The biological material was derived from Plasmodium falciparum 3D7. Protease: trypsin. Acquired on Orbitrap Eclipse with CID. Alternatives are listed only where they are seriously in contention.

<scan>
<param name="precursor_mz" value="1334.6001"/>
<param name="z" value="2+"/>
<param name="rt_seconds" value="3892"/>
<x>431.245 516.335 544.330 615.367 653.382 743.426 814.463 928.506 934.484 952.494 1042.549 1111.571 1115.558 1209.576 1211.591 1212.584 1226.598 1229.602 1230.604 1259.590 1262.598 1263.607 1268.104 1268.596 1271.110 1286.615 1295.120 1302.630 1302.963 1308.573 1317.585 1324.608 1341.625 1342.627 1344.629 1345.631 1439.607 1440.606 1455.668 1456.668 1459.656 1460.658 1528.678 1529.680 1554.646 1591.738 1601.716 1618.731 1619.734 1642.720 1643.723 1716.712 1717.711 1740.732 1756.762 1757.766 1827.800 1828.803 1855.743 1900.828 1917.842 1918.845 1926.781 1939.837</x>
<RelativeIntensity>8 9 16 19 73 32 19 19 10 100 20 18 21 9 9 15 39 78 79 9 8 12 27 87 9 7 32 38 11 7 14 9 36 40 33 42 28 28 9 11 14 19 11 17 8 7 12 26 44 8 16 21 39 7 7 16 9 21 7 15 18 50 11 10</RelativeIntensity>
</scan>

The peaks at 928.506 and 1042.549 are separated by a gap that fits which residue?
Here the gap is 114.043, a match for asparagine (N) with its residue mass of 114.043.

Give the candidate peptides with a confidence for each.
[TMT6plex]-SNIAQANNS[Phospho]DDNYPSDYNK[TMT6plex] [near certain, 99%]

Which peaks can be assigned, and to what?
b2 at 431.25, a3 at 516.34, b3 at 544.33, b4 at 615.37, y3 at 653.38, b5 at 743.43, b6 at 814.46, b7 at 928.51, y6-H2O at 934.48, y6 at 952.49, b8 at 1042.55, b9-H3PO4 at 1111.57, y7 at 1115.56, y8-H2O at 1211.59, y8-NH3 at 1212.58, b10-H3PO4 at 1226.60, y8 at 1229.60, y8 isotope at 1230.60, b11-H3PO4 at 1341.63, b11-H3PO4 isotope at 1342.63, y9 at 1344.63, y9 isotope at 1345.63, b11 at 1439.61, b11 isotope at 1440.61, b12-H3PO4 at 1455.67, b12-H3PO4 isotope at 1456.67, y10 at 1459.66, y10 isotope at 1460.66, y11-H3PO4 at 1528.68, y11-H3PO4 isotope at 1529.68, b13-H3PO4 at 1618.73, b13-H3PO4 isotope at 1619.73, y12-H3PO4 at 1642.72, b13 at 1716.71, b13 isotope at 1717.71, y13-H3PO4 at 1756.76, y14-H3PO4 at 1827.80, b16-H3PO4 at 1917.84

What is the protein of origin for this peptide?
Adenylyl cyclase beta (PF3D7_0802600, C0H4R1), residues 276 to 294.

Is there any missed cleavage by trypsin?
It has none.

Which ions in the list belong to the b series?
b2, b3, b4, b5, b6, b7, b8, b11 and b13.

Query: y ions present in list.
y3, y6, y7, y8, y9 and y10.